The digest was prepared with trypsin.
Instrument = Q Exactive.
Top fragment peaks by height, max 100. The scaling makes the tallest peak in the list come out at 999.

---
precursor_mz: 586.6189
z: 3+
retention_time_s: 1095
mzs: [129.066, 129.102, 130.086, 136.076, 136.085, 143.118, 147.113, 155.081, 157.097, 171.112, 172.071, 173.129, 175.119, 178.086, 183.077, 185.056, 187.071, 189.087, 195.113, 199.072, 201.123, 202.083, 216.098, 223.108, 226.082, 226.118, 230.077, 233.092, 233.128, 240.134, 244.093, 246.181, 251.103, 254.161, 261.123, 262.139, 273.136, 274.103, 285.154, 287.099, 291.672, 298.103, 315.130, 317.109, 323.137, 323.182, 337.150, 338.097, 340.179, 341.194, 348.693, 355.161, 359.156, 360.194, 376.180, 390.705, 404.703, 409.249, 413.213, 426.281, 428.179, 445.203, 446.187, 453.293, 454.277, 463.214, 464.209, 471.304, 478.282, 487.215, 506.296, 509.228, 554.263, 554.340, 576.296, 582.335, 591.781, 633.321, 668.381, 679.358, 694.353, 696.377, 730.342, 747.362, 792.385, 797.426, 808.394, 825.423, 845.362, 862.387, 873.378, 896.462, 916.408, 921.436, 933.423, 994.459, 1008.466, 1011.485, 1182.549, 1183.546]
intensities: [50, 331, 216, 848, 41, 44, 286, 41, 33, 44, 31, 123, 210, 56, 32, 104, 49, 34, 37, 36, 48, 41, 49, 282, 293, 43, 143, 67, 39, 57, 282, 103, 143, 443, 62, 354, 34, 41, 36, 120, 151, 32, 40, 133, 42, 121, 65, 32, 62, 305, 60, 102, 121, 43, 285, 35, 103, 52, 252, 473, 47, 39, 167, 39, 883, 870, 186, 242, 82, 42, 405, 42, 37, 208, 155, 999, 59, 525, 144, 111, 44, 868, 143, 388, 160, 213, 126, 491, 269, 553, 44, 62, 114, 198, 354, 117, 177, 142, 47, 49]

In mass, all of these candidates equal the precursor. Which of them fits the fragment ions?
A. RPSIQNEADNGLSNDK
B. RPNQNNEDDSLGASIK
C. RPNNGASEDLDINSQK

A (RPSIQNEADNGLSNDK).

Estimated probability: 0.99
Fragment ions: 582.335 b5 | 454.277 b4 | 463.214 y4 | 696.377 b6 | 862.387 y8 | 633.321 y6 | 825.423 b7 | 426.281 a4 | 254.161 b2 | 747.362 y7 | 933.423 y9 | 262.139 y2 | 129.102 y1-H2O | 341.194 b3 | 226.082 internal NE-H2O | 147.113 y1 | 376.180 y3 | 223.108 y4-H2O²⁺ | 244.093 internal NE | 845.362 y8-NH3 | 413.213 b7²⁺ | 130.086 y1-NH3 | 797.426 a7 | 554.340 a5 | 446.187 y4-NH3 | 576.296 y5 | 291.672 b5²⁺ | 668.381 a6 | 730.342 y7-NH3 | 230.077 internal DN | 1011.485 b9 | 317.109 internal SND | 808.394 b7-NH3 | 173.129 internal SI-CO | 323.182 b3-H2O | 359.156 y3-NH3 | 287.099 internal DNG | 994.459 b9-NH3 | 916.408 y9-NH3 | 679.358 b6-NH3 | 404.703 b7-NH3²⁺ | 896.462 b8 | 340.179 b6-NH3²⁺ | 348.693 b6²⁺ | 591.781 b11²⁺ | 187.071 internal AD | 216.098 internal NE-CO | 1183.546 b11 iso1 | 201.123 internal SI | 1182.549 b11 | 171.112 internal GL | 143.118 internal GL-CO | 202.083 internal SN | 315.130 internal NEA | 445.203 y4-H2O | 554.263 b10-H2O²⁺ | 285.154 internal NGL | 172.071 internal NG